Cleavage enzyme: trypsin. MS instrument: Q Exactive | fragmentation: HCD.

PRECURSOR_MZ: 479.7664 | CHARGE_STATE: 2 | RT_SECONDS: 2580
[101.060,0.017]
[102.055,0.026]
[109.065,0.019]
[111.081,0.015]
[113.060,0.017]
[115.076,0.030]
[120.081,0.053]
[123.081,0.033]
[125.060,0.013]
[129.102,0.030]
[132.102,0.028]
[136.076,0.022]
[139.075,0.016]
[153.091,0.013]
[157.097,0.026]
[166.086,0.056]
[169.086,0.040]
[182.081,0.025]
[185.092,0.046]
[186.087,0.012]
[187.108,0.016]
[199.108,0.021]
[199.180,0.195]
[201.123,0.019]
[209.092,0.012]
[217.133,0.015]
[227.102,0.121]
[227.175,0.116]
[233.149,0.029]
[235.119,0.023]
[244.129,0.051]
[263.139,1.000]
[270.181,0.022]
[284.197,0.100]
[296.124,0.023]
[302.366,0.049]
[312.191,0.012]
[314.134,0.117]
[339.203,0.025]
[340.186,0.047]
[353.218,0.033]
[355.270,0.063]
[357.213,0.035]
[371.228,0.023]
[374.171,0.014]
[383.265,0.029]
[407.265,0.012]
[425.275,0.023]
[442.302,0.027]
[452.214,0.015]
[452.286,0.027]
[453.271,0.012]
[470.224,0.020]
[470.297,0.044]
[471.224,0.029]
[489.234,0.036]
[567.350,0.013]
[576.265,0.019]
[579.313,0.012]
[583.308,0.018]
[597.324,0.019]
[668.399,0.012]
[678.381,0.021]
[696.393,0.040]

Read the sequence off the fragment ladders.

A neutral mass of 957.518 Da follows from the precursor at m/z 479.7664 with charge 2+.

For the y series, read from the C-terminus and start from water plus a proton (19.018):
y1 166.086: +147.068 = F
y2 263.139: +97.053 = P
y4 489.234: +226.095 = maybe E + P; order not shown
y5 576.265: +87.031 = S
Between the last y ion and the whole peptide (MH+): 382.26 = an open gap

From the N-terminus, the b series, with one proton (1.007) as its origin:
b2 227.175: +226.168 = a mass that would fit L/I + L/I
b3 284.197: +57.022 = G
b4 383.265: +99.068 = V
b5 470.297: +87.032 = S
b6 567.350: +97.053 = P
b7 696.393: +129.043 = E
Mass difference, last b ion to MH+ minus H2O: 244.12 = maybe F + P, or L/I + M; order not shown

The steps fix {226.168}GVSPEPF, where a mass stands for residues that they leave open.

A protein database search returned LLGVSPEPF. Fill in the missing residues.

226.168: LL, 226.168 by calculation
Whole peptide: calculated 957.517 Da, measured 957.518.

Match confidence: 99%
Labelled peaks: y1 +F (166.09), y2 +P (263.14), y4 +PE (489.23), y5 +S (576.27), b2 +LL (227.18), b3 +G (284.20), b4 +V (383.27), b5 +S (470.30), b6 +P (567.35), b7 +E (696.39), y3-H2O (374.17), y4-H2O (471.22), b5-H2O (452.29), b7-H2O (678.38), a2 (199.18), a4 (355.27), a5 (442.30), a7 (668.40), GV-CO internal (129.10), GV internal (157.10), SP internal (185.09), VS internal (187.11), PE-CO internal (199.11), PE-H2O internal (209.09), PE internal (227.10), GVS internal (244.13), LGV internal (270.18), SPE-H2O internal (296.12), SPE internal (314.13), LGVS internal (357.21), Imm-E (102.06), Imm-F (120.08)